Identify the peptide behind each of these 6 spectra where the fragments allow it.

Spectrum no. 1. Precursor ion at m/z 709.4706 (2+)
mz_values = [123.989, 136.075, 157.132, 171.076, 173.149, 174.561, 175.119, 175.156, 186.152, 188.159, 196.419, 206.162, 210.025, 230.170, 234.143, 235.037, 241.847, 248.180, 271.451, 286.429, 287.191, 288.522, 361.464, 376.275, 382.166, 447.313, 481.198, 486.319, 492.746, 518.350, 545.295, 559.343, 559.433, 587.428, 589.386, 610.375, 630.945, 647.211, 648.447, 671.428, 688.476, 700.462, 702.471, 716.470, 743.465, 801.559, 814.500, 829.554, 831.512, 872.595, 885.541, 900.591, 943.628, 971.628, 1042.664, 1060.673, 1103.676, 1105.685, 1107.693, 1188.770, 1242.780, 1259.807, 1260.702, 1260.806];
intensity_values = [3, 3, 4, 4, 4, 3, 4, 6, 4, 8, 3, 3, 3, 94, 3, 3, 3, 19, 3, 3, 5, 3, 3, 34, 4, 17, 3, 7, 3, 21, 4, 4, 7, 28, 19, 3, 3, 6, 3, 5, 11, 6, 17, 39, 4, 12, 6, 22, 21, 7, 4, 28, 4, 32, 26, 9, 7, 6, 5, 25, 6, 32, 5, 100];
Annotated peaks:
m/z 376.275: y1 +K(+229.16)
m/z 447.313: y2 +A
m/z 518.350: y3 +A
m/z 589.386: y4 +A
m/z 702.471: y5 +L
m/z 831.512: y6 +E
m/z 587.428: b1 +(+229.16)-K(+229.16)
m/z 716.470: b2 +E
m/z 829.554: b3 +L
m/z 900.591: b4 +A
m/z 971.628: b5 +A
m/z 486.319: b5 2+
m/z 1042.664: b6 +A
m/z 559.433: a1
m/z 688.476: a2
m/z 801.559: a3
m/z 872.595: a4
m/z 943.628: a5
m/z 700.462: precursor-H2O 2+
m/z 230.170: tag ion
Candidates: {"(+229.16)-K(+229.16)ELAAAK(+229.16)": "35%", "(+229.16)-EK(+229.16)LAAAK(+229.16)": "20%"}

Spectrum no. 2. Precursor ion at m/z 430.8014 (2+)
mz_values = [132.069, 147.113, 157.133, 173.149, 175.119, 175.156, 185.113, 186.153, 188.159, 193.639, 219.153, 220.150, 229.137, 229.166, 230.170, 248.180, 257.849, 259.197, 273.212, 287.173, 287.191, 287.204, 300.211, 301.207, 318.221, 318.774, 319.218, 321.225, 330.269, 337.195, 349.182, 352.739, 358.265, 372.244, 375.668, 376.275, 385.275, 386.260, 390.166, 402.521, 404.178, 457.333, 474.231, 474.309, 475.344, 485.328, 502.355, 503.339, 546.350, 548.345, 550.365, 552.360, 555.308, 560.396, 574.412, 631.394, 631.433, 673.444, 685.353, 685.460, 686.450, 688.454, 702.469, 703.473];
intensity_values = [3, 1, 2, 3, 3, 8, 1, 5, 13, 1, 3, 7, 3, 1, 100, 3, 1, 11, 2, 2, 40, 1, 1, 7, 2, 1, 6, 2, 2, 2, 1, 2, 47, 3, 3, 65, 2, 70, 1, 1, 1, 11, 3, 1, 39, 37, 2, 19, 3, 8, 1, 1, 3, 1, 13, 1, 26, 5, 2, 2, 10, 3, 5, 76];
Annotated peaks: none made
Candidates: not identified

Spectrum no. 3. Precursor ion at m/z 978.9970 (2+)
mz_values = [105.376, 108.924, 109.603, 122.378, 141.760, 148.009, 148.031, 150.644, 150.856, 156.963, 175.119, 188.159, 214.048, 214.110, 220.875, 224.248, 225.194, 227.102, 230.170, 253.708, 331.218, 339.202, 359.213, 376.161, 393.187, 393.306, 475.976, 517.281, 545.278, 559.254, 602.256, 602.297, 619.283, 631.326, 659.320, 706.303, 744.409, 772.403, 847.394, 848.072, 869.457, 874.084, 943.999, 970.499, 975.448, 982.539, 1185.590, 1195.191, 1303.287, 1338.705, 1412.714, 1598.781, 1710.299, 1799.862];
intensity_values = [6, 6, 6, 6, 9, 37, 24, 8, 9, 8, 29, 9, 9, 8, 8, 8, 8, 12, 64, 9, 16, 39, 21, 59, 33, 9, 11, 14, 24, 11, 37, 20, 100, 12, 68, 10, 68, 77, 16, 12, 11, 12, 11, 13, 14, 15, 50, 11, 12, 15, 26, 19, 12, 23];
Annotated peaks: none made
Candidates: not identified

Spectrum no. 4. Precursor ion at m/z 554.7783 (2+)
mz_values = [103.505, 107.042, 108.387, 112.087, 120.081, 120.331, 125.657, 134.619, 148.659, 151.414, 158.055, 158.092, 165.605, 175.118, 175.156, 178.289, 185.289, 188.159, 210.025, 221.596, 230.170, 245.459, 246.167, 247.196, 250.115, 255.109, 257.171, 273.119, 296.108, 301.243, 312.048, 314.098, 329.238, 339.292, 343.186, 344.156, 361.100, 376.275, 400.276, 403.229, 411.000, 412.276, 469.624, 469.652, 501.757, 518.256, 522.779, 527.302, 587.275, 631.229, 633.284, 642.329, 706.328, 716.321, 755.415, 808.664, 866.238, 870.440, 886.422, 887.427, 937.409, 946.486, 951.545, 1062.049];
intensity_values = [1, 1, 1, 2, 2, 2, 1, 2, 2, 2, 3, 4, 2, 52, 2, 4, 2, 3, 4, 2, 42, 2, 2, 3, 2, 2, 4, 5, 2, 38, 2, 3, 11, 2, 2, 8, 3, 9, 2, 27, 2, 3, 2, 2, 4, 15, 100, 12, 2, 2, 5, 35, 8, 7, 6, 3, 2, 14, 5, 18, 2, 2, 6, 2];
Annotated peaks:
m/z 175.118: y1 +R
m/z 403.229: y3 +LD
m/z 518.256: y4 +D
m/z 633.284: y5 +D
m/z 329.238: b1 +(+229.16)-V
m/z 706.328: b4 +M(+15.99)DD
m/z 158.092: y1-NH3
m/z 273.119: y2-NH3
m/z 716.321: y6-CH4SO
m/z 412.276: b2-CH4SO
m/z 527.302: b3-CH4SO
m/z 642.329: b4-CH4SO
m/z 755.415: b5-CH4SO
m/z 870.440: b6-CH4SO
m/z 301.243: a1
m/z 522.779: precursor-CH4SO 2+
m/z 112.087: immonium R-NH3
m/z 230.170: tag ion
Candidates: {"(+229.16)-VM(+15.99)DDLDR": "80%"}

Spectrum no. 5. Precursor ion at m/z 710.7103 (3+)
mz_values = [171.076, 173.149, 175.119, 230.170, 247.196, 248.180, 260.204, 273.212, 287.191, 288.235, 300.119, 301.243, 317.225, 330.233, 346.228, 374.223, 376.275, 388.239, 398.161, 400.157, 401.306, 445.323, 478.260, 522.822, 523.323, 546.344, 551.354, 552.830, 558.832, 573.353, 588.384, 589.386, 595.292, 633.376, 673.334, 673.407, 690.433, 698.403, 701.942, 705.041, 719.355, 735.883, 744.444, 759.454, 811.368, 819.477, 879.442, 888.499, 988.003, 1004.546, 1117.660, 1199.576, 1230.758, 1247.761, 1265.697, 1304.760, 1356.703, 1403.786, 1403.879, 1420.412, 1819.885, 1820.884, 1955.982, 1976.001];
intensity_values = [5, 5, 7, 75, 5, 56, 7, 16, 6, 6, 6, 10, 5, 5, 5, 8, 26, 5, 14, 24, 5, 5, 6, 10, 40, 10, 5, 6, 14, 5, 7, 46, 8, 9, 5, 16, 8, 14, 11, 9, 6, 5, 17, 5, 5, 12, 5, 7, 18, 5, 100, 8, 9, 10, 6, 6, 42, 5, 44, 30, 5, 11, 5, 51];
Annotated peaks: none made
Candidates: no reliable match

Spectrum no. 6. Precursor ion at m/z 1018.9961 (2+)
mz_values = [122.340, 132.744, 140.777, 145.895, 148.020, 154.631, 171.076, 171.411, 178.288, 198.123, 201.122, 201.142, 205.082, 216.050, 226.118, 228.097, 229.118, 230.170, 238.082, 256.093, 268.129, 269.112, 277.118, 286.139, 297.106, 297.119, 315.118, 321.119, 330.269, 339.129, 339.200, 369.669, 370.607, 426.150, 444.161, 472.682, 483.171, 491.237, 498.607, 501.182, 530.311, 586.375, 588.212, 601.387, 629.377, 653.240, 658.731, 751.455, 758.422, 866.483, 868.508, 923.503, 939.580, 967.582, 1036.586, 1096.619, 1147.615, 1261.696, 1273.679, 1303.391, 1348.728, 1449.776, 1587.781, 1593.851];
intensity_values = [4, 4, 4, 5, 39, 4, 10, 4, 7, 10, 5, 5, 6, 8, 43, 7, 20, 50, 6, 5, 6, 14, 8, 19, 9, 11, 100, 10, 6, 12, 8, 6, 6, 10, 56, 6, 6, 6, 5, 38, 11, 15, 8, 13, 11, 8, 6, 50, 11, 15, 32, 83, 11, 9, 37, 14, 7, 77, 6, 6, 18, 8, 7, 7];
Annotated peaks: none made
Candidates: not identified

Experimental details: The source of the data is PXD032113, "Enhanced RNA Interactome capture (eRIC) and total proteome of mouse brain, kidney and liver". The sample originates from Mus musculus. Digestion: trypsin. The instrument was Orbitrap Fusion Lumos.